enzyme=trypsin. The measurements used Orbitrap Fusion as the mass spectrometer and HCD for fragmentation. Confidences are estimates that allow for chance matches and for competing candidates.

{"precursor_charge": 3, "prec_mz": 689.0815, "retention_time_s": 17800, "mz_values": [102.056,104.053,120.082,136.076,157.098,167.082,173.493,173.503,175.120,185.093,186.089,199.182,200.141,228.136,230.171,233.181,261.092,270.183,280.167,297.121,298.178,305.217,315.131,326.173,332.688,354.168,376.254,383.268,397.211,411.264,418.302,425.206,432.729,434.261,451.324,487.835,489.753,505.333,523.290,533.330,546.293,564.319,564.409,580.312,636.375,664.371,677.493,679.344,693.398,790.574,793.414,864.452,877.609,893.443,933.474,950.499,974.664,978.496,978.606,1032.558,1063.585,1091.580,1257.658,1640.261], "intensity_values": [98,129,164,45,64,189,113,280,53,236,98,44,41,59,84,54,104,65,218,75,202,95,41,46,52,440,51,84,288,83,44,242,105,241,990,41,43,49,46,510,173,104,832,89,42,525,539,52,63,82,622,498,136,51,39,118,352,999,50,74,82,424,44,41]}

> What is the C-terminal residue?
That is lysine (K).

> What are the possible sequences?
- (+304.21)-EVMEANLPSILLK(+304.21) | firm

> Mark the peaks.
451.32 [y1], 564.41 [y2], 677.49 [y3], 790.57 [y4], 877.61 [y5], 974.66 [y6], 487.84 [y6(2+)], 434.26 [b1], 533.33 [b2], 664.37 [b3], 793.41 [b4], 864.45 [b5], 978.50 [b6], 1091.58 [b7], 1257.66 [b9-18], 505.33 [a2], 636.38 [a3], 950.50 [a6], 1063.59 [a7], 157.10 [internal PS-28], 167.08 [internal PS-18], 185.09 [internal PS], 186.09 [internal AN], 200.14 [internal NL-28], 228.14 [internal NL], 261.09 [internal ME], 280.17 [internal LPS-18], 297.12 [internal EAN-18], 298.18 [internal LPS], 315.13 [internal EAN], 411.26 [internal LPSI], 102.06 [immonium E], 104.05 [immonium M], 305.22 [intact tag]

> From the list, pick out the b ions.
b1, b2, b3, b4, b5, b6 and b7.

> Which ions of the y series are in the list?
y1, y2, y3, y4, y5 and y6.

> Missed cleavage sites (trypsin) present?
The peptide contains none.